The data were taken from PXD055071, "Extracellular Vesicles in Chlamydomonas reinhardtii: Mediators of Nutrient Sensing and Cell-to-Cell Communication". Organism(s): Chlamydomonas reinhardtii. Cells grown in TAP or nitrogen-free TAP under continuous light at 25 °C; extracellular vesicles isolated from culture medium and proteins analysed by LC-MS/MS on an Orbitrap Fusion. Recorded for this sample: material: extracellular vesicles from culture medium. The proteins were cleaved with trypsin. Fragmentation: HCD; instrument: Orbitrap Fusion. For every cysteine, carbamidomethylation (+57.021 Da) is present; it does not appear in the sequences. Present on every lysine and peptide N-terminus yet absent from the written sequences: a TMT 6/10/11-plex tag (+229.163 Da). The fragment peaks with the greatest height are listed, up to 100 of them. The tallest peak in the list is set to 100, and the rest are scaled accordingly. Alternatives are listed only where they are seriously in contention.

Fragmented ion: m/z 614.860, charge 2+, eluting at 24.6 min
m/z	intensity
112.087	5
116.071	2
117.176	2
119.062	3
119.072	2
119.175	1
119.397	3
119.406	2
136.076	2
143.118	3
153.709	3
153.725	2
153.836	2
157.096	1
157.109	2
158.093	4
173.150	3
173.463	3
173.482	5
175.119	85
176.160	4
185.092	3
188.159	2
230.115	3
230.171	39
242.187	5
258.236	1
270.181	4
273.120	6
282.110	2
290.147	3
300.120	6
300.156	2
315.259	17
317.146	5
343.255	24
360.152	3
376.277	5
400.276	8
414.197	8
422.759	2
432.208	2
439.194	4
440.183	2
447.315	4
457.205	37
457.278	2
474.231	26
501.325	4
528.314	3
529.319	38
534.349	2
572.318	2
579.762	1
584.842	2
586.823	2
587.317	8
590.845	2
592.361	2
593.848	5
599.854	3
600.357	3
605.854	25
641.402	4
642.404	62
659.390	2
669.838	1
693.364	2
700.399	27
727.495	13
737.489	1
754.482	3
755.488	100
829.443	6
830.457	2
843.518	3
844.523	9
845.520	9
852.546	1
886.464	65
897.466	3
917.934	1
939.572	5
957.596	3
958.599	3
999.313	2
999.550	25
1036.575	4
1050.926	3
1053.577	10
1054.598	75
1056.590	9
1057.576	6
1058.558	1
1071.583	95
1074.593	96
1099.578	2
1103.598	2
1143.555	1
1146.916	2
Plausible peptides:
* LGELLPSDR (99%)
PTMs: only the fixed ones
Calculated monoisotopic mass: 1227.7026 Da
Matched intensity: 63%
Cleavages seen: 8 of 8
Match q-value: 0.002
Neutral mass: 1227.705 Da
What each peak is: 175.119 -> y1, 290.147 -> y2, 474.231 -> y4, 587.317 -> y5, 700.399 -> y6, 829.443 -> y7, 886.464 -> y8, 343.255 -> b1, 400.276 -> b2, 529.319 -> b3, 642.404 -> b4, 755.488 -> b5, 852.546 -> b6, 939.572 -> b7, 1054.598 -> b8, 157.109 -> y1-H2O, 158.093 -> y1-NH3, 273.120 -> y2-NH3, 360.152 -> y3-NH3, 457.205 -> y4-NH3, 315.259 -> a1, 501.325 -> a3, 727.495 -> a5, 605.854 -> parent-H2O++, 157.096 -> internal-PS-CO, 185.092 -> internal-PS, 282.110 -> internal-PSD-H2O, 300.120 -> internal-PSD, 300.156 -> internal-GEL, 112.087 -> immonium R-NH3, 230.171 -> whole tag